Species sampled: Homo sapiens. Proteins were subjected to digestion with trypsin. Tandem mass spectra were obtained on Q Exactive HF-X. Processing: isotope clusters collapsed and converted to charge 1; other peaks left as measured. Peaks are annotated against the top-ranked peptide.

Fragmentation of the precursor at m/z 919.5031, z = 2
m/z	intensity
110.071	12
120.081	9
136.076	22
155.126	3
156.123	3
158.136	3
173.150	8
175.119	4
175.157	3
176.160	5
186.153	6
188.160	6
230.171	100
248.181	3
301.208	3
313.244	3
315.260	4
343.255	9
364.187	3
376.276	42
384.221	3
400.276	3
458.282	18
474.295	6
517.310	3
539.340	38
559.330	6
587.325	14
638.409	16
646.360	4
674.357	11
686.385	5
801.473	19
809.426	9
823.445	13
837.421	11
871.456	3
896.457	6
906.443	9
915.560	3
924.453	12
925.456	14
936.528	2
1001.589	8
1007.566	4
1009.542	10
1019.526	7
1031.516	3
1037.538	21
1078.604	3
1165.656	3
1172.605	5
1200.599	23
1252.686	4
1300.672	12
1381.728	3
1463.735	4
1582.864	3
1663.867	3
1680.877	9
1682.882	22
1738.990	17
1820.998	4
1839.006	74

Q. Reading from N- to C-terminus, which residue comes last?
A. Lysine, K.

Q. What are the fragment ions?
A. Y immonium = 136.08, cleaved tag = 230.17, YSI internal = 364.19, y1 = 376.28, b1 = 458.28, y2 = 539.34, a2 = 559.33, b2 = 587.33, y3 = 638.41, a3 = 646.36, b3 = 674.36, y4 = 801.47, a4 = 809.43, b4 = 837.42, a5 = 896.46, b5-H2O = 906.44, b5 = 924.45, b5 M+1 = 925.46, y6 = 1001.59, a6 = 1009.54, b6-H2O = 1019.53, b6 = 1037.54, a7 = 1172.61, b7 = 1200.60

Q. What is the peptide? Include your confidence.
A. (tmt)-K(succ)ESYSIYVYK(tmt)
Probability: 0.90